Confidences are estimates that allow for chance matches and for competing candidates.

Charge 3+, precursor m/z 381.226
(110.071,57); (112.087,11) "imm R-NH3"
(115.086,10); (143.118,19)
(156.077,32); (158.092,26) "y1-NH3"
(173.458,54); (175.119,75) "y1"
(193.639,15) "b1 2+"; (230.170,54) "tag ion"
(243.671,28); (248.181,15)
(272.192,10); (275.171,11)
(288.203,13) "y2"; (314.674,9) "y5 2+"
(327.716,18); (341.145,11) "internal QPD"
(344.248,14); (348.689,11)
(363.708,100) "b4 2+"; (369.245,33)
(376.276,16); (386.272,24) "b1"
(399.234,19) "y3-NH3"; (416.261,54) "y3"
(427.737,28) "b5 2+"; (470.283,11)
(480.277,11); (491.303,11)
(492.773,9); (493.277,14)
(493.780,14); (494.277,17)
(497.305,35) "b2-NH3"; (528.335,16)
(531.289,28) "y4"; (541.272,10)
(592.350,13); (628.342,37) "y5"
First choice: (+229.16)-RQPDQIR
Certainty: 99%
Formula: C45[13C]4H85N16[15N]O14
Calculated monoisotopic mass: 1140.6566 Da
Intensity explained: 54%
Neutral mass: 1140.656 Da
Order not shown by the fragments: none

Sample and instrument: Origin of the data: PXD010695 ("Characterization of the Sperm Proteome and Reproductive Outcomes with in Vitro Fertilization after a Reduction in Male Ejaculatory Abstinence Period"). Species sampled: Homo sapiens. Sample conditions: material: sperm from semen; clinical group: normal. Digestion enzyme: trypsin. Mass spectrometer: Orbitrap Fusion. Fragmentation method: HCD.